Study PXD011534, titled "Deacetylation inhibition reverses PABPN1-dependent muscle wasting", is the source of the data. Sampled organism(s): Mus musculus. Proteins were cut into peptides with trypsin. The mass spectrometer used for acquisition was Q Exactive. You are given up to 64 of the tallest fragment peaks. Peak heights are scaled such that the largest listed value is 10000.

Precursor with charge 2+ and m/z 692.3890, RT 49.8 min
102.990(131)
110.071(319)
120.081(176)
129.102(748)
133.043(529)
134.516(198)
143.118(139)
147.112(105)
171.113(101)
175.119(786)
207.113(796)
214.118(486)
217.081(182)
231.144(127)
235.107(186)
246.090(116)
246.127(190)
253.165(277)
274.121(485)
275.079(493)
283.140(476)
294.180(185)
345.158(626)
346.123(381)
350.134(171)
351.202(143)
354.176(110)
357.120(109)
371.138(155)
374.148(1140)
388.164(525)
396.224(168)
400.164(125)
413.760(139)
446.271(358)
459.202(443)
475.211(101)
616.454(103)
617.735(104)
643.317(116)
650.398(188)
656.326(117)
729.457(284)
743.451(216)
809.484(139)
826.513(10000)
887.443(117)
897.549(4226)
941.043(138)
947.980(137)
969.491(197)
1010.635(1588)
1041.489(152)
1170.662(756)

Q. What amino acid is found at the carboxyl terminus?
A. That is arginine (R).

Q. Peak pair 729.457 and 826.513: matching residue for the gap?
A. A difference of 97.056 is observed; it matches proline (P), residue mass 97.053.

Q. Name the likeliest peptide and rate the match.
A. {"VNC[Carbamidomethyl]LAPGLIK[Acetyl]TR": "99%"}

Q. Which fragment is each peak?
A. 826.513 is y7; 897.549 is y8; 1010.635 is y9; 374.148 is b3; 175.119 is y1; 1170.662 is y10; 345.158 is int. C[Carbamidomethyl]LA; 133.043 is imm C(cam); 388.164 is int. NC[Carbamidomethyl]L; 275.079 is int. NC[Carbamidomethyl]; 214.118 is b2; 274.121 is int. C[Carbamidomethyl]L; 459.202 is int. NC[Carbamidomethyl]LA; 446.271 is y3; 729.457 is y6; 246.127 is int. C[Carbamidomethyl]L-CO; 413.760 is y7^2; 809.484 is y7-NH3; 143.118 is imm K(ac); 357.120 is b3-NH3; 171.113 is int. GL

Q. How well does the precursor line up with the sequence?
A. The theoretical m/z is 692.3925, which gives an error of -5.0 ppm.

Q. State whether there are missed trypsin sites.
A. None were missed.